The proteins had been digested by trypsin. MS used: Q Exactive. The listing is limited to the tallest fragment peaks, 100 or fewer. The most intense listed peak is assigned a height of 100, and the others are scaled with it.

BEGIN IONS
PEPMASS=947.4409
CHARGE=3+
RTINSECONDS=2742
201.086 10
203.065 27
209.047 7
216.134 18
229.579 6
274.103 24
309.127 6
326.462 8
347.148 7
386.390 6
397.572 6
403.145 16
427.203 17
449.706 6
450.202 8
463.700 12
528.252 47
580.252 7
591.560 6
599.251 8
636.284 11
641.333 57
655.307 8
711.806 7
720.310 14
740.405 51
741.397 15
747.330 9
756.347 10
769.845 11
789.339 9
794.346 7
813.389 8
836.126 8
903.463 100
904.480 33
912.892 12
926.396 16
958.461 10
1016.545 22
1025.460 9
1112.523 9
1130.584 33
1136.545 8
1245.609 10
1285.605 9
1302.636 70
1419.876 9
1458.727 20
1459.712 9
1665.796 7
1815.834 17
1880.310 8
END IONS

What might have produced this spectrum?
#1 SDAESKGNHVGDGQGVGDNIYVITHDR | 99%

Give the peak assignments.
201.086 [int. AE] | 203.065 [b2] | 216.134 [int. SK] | 274.103 [b3] | 309.127 [int. GNH] | 403.145 [b4] | 427.203 [y3] | 463.700 [b9²⁺] | 528.252 [y4] | 599.251 [b12²⁺] | 641.333 [y5] | 711.806 [b15-NH3²⁺] | 720.310 [b15²⁺] | 740.405 [y6] | 769.845 [b16²⁺] | 789.339 [b8] | 903.463 [y7] | 912.892 [b19²⁺] | 926.396 [b9] | 1016.545 [y8] | 1025.460 [b10] | 1130.584 [y9] | 1245.609 [y10] | 1285.605 [y11-NH3] | 1302.636 [y11] | 1458.727 [y13] | 1815.834 [y17]

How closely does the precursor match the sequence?
From the calculated m/z, 947.4447, an error of -4.0 ppm follows.

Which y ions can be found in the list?
y3, y4, y5, y6, y7, y8, y9, y10, y11, y13 and y17.

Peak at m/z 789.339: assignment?
Identity of m/z 789.339: b8 - the first 8 residues (SDAESKGN), charge 1+.

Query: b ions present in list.
b2, b3, b4, b8, b9, b10, b12, b15, b16 and b19.